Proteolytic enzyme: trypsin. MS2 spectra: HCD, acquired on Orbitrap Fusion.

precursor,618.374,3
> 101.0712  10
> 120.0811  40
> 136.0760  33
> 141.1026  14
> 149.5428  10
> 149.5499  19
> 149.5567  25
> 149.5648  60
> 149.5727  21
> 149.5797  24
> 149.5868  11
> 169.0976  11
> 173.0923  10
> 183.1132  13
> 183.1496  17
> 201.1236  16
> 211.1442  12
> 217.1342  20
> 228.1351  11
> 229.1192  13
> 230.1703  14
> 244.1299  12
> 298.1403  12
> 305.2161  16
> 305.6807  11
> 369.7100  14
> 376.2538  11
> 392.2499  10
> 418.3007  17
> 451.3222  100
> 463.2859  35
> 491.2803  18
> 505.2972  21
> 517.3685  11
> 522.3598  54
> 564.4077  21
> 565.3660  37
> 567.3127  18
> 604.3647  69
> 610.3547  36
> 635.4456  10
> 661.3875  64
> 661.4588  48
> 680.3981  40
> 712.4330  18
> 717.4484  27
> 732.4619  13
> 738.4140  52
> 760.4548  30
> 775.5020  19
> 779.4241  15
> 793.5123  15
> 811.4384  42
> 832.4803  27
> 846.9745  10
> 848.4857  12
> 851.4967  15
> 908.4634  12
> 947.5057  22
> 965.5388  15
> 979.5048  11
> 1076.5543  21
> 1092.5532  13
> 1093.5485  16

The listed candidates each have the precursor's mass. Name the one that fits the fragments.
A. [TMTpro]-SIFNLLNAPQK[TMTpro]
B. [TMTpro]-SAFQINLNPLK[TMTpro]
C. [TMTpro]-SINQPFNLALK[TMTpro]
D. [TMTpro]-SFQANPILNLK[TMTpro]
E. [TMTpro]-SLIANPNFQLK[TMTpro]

B, peptide [TMTpro]-SAFQINLNPLK[TMTpro].

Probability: 0.90
Assigned peaks: 101.0712: imm. Q | 120.0811: imm. F | 305.2161: tag ion | 392.2499: b1 | 451.3222: y1 | 463.2859: b2 | 564.4077: y2 | 610.3547: b3 | 661.4588: y3 | 738.4140: b4 | 775.5020: y4 | 851.4967: b5 | 965.5388: b6